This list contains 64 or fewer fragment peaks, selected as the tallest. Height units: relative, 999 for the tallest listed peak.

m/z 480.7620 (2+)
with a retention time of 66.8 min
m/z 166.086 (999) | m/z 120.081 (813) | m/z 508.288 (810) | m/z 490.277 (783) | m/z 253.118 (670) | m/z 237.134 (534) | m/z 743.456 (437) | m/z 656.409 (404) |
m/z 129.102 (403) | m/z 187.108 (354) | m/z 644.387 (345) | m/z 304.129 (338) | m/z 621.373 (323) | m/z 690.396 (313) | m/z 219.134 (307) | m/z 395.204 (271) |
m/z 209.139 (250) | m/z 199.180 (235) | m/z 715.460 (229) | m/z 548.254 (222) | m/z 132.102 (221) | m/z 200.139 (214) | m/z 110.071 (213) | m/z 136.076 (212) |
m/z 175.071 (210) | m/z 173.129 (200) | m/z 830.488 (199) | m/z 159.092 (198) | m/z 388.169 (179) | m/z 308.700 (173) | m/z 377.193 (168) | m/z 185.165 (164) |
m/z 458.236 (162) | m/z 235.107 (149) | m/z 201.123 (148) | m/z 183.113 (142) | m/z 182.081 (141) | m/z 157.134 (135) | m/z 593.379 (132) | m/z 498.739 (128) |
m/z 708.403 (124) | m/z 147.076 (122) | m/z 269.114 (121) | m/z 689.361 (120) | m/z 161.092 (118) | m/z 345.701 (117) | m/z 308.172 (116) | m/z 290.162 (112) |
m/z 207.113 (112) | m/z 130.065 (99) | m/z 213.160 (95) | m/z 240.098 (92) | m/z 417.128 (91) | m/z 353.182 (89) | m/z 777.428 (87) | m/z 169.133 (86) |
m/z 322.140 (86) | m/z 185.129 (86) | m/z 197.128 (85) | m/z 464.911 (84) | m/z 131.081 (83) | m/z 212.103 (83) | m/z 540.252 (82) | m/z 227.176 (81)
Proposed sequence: HVASIISSF (99%)
PTMs: none
Theoretical neutral mass: 959.5076 Da
Precursor mass error: +1.9 ppm
Bond coverage: 7 of 8
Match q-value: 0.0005
Species: Homo sapiens
Residues the ladder does not order: H1-V2
Labelled peaks:
m/z 166.086 (999) "y1" | m/z 120.081 (813) "Imm-F" | m/z 508.288 (810) "b5" | m/z 490.277 (783) "b5-H2O" | m/z 253.118 (670) "y2" | m/z 237.134 (534) "b2" | m/z 743.456 (437) "unassigned" | m/z 656.409 (404) "unassigned" |
m/z 129.102 (403) "unassigned" | m/z 187.108 (354) "unassigned" | m/z 644.387 (345) "unassigned" | m/z 304.129 (338) "unassigned" | m/z 621.373 (323) "b6" | m/z 690.396 (313) "b7-H2O" | m/z 219.134 (307) "unassigned" | m/z 395.204 (271) "b4" |
m/z 209.139 (250) "a2" | m/z 199.180 (235) "internal II-CO" | m/z 715.460 (229) "unassigned" | m/z 548.254 (222) "unassigned" | m/z 132.102 (221) "unassigned" | m/z 200.139 (214) "unassigned" | m/z 110.071 (213) "Imm-H" | m/z 136.076 (212) "unassigned" |
m/z 175.071 (210) "internal SS" | m/z 173.129 (200) "internal SI-CO" | m/z 830.488 (199) "unassigned" | m/z 159.092 (198) "unassigned" | m/z 388.169 (179) "unassigned" | m/z 308.700 (173) "unassigned" | m/z 377.193 (168) "b4-H2O" | m/z 185.165 (164) "unassigned" |
m/z 458.236 (162) "unassigned" | m/z 235.107 (149) "y2-H2O" | m/z 201.123 (148) "internal SI" | m/z 183.113 (142) "internal SI-H2O" | m/z 182.081 (141) "unassigned" | m/z 157.134 (135) "unassigned" | m/z 593.379 (132) "a6" | m/z 498.739 (128) "unassigned" |
m/z 708.403 (124) "b7" | m/z 147.076 (122) "internal SS-CO" | m/z 269.114 (121) "unassigned" | m/z 689.361 (120) "unassigned" | m/z 161.092 (118) "unassigned" | m/z 345.701 (117) "b7-H2O++" | m/z 308.172 (116) "b3" | m/z 290.162 (112) "b3-H2O" |
m/z 207.113 (112) "unassigned" | m/z 130.065 (99) "unassigned" | m/z 213.160 (95) "unassigned" | m/z 240.098 (92) "unassigned" | m/z 417.128 (91) "unassigned" | m/z 353.182 (89) "unassigned" | m/z 777.428 (87) "b8-H2O" | m/z 169.133 (86) "unassigned" |
m/z 322.140 (86) "y3-H2O" | m/z 185.129 (86) "unassigned" | m/z 197.128 (85) "unassigned" | m/z 464.911 (84) "unassigned" | m/z 131.081 (83) "unassigned" | m/z 212.103 (83) "unassigned" | m/z 540.252 (82) "unassigned" | m/z 227.176 (81) "internal II"

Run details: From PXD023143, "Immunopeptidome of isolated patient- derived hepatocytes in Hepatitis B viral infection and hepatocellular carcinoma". The sample analysed here came from Homo sapiens. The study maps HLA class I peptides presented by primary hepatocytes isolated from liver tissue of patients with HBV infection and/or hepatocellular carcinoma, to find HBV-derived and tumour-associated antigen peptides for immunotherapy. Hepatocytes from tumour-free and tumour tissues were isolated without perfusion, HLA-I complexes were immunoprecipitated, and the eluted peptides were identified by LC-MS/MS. The sample: extract: HLA-I bound peptides (immunoprecipitation). There was no protease digestion in this experiment. MS2 spectra: HCD, acquired on Orbitrap Fusion Lumos.